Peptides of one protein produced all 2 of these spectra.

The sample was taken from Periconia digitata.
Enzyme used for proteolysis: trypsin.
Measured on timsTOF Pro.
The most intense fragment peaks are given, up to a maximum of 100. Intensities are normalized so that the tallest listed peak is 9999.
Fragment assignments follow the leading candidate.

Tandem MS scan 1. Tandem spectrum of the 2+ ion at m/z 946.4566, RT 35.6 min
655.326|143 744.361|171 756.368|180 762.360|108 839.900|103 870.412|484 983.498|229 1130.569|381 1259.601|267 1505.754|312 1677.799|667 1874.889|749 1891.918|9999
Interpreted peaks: y6 (655.326) | y7 (756.368) | y8 (870.412) | y9 (983.498) | y10 (1130.569) | y11 (1259.601) | y13 (1505.754) | y15 (1677.799) | b7 (762.360) | b7-H2O (744.361) | prec (1891.918)
Proposed sequence: TIGDFVEFLNTNAGTHR (confident, 99%)

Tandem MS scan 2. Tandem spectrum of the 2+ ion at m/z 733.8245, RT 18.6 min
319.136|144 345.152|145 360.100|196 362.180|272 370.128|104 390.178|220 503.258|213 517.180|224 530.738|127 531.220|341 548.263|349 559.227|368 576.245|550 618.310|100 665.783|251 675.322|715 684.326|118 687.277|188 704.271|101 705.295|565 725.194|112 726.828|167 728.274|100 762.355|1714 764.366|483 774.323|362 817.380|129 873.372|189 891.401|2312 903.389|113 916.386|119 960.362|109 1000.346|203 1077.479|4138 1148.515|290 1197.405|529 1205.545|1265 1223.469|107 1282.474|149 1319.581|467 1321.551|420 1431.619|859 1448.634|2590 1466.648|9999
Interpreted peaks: y5 (618.310) | y6 (675.322) | y7 (762.355) | y8 (891.401) | y9 (1077.479) | y10 (1148.515) | y11 (1205.545) | y12 (1319.581) | b3 (319.136) | b4 (390.178) | b5 (576.245) | b6 (705.295) | y9-NH3²⁺ (530.738) | b5-NH3 (559.227) | b6-H2O (687.277) | b7-H2O (774.323) | a4 (362.180) | prec (1466.648)
Proposed sequence: FNGAWESGNEEVK (confident, 99%)

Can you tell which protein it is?
protein disulfide-isomerase (PDIGIT_LOCUS14440, A0A9W4UUL9).

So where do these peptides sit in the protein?
TIGDFVEFLNTNAGTHR (301-317), FNGAWESGNEEVK (340-352).

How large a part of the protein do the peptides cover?
They cover 7% of the protein, 30 of its 424 residues.